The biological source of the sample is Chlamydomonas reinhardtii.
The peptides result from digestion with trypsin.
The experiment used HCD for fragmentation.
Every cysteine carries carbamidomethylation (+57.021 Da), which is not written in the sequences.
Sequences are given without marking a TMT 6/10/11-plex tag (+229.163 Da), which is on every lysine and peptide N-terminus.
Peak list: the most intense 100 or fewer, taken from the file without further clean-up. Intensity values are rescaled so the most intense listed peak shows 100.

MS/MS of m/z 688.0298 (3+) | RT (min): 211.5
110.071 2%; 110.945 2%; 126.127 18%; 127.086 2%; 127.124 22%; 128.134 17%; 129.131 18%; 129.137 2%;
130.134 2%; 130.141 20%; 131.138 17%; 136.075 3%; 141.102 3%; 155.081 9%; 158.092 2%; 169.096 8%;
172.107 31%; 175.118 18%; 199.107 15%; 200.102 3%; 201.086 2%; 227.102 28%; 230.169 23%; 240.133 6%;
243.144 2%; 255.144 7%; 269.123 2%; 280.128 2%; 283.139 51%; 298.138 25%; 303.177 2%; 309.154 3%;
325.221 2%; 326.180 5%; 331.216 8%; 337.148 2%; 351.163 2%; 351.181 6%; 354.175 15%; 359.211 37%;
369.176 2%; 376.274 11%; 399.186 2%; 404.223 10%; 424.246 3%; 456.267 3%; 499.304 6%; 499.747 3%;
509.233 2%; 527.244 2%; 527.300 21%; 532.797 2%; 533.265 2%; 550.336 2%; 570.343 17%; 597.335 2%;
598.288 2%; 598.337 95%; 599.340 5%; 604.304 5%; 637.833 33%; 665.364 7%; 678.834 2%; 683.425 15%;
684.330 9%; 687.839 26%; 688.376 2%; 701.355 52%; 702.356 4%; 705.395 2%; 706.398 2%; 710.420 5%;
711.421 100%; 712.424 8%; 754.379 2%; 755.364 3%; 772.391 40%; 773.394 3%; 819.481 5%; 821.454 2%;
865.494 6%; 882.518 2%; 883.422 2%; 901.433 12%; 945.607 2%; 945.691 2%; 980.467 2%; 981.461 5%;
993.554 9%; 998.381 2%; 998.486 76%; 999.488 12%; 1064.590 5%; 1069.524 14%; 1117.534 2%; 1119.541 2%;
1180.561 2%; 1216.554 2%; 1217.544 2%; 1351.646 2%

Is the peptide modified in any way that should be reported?
The answer is no.

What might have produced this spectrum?
EPAALPGQAPEAPAETQR 0.99

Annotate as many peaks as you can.
- 126.127: tag reporter
- 127.086: int(PG-CO)
- 127.124: tag reporter
- 128.134: tag reporter
- 129.131: tag reporter
- 129.137: tag reporter
- 130.134: tag reporter
- 130.141: tag reporter
- 131.138: tag reporter
- 141.102: int(PA-CO)
- 155.081: int(PG)
- 158.092: y1-NH3+
- 169.096: int(PA)
- 172.107: int(QA-CO)
- 175.118: y1+
- 199.107: int(PE-CO)
- 200.102: int(QA)
- 201.086: int(EA)
- 227.102: int(PE)
- 230.169: whole tag
- 240.133: int(PAA)
- 280.128: int(APE-H2O)
- 283.139: int(PGQ)
- 298.138: int(APE)
- 303.177: y2+
- 331.216: a1+
- 351.181: y6++
- 354.175: int(PGQA)
- 359.211: b1+
- 369.176: int(APEA)
- 399.186: int(PAET)
- 404.223: y3+
- 456.267: b2+
- 499.304: a3+
- 499.747: y9++
- 527.244: int(PAETQ)
- 527.300: b3+
- 533.265: y4+
- 570.343: a4+
- 598.337: b4+
- 599.340: b4+ isotope
- 604.304: y5+
- 683.425: a5+
- 684.330: y6-NH3+
- 701.355: y6+
- 702.356: y6+ isotope
- 711.421: b5+
- 712.424: b5+ isotope
- 754.379: y7-H2O+
- 755.364: y7-NH3+
- 772.391: y7+
- 773.394: y7+ isotope
- 865.494: b7+
- 883.422: y8-H2O+
- 901.433: y8+
- 980.467: y9-H2O+
- 981.461: y9-NH3+
- 993.554: b8+
- 998.486: y9+
- 999.488: y9+ isotope
- 1064.590: b9+
- 1069.524: y10+
- 1180.561: y11-NH3+
- 1351.646: y13+

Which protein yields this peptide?
Protein kinase domain-containing protein (CHLRE_01g002550v5, A0A2K3E4T2), residues 7 to 24.

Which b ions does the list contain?
b1, b2, b3, b4, b5, b7, b8 and b9.